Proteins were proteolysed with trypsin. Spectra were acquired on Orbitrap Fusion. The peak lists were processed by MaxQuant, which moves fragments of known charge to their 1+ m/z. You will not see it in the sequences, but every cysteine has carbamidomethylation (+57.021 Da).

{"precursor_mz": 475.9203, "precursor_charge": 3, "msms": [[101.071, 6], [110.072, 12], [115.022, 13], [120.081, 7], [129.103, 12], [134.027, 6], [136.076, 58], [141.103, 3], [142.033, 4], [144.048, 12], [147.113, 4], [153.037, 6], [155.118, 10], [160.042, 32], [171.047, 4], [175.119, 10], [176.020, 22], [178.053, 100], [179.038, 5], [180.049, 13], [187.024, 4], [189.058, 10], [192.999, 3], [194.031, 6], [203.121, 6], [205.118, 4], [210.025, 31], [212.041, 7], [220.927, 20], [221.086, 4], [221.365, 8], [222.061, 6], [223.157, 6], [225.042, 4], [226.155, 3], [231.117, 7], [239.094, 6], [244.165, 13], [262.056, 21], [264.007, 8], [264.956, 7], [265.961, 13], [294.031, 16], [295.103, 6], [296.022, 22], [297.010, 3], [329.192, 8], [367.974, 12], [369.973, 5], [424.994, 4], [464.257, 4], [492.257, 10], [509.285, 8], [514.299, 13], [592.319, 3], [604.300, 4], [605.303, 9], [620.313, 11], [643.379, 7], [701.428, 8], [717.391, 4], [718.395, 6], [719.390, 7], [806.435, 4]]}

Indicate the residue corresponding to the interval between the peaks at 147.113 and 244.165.
For a gap of 97.052, the match is proline (P), with residue mass 97.053.

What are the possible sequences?
1. RATYQYGTQLPK (98%)

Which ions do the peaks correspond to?
136.08 is imm(Y); 244.17 is y2; 129.10 is y1-18; 620.31 is b5; 492.26 is b4; 329.19 is b3; 643.38 is y6; 101.07 is imm(Q); 464.26 is a4; 806.44 is y7; 147.11 is y1; 226.16 is y2-18; 592.32 is a5